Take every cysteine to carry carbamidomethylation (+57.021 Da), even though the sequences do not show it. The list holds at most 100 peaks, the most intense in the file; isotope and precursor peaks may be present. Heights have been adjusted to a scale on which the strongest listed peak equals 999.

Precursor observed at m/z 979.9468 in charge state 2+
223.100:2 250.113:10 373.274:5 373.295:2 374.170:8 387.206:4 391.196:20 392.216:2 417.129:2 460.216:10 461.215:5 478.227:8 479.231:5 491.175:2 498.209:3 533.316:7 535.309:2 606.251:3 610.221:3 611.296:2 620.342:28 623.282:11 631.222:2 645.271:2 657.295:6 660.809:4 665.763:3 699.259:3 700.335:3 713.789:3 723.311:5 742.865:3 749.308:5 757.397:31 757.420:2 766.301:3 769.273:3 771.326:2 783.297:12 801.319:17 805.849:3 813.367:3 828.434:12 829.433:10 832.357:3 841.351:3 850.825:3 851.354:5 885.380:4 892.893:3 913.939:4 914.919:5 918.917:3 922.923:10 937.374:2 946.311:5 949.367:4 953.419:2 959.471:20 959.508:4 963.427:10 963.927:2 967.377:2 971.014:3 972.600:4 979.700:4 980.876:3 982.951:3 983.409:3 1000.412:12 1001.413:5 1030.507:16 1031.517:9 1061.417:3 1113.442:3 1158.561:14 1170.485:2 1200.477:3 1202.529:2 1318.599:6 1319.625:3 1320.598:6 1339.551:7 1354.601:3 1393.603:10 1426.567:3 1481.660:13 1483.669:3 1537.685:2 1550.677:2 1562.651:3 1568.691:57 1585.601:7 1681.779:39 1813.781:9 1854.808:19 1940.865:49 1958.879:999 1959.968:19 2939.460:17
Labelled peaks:
mz,ion
373.274,y3 +LIK
620.342,y5 +SC
757.397,y6 +H
828.434,y7 +A
959.471,y8 +M
1030.507,y9 +A
1158.561,y10 +Q
1318.599,y11 +C
1481.660,y12 +Y
1568.691,y13 +S
1681.779,y14 +L
922.923,y15^2 +Y
391.196,b3 +NYL
478.227,b4 +S
801.319,b6 +YC
1000.412,b8 +QA
1339.551,b11 +MAH
1426.567,b12 +S
713.789,b12^2
1550.677,y13-H2O
374.170,b3-NH3
460.216,b4-H2O
623.282,b5-H2O
1113.442,b9-H2O
841.351,b14-H2O^2
250.113,a2
1958.879,precursor
387.206,CLI internal
498.209,HSCL internal
461.215,b4-H2O 13C
479.231,b4 13C
829.433,y7 13C
1001.413,b8 13C
1031.517,y9 13C
Proposed sequence: NYLSYCQAMAHSCLIK (firm, 99%)
Elemental formula: C84H131N23O25S3
Monoisotopic mass: 1957.8849 Da
Precursor error: -3.0 ppm
Bonds covered: 13 of 15
Neutral mass: 1957.879 Da
Order not shown by the fragments: L14-K16

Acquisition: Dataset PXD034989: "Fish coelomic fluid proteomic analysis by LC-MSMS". The proteins had been digested by trypsin. The instrument in this experiment was timsTOF Pro.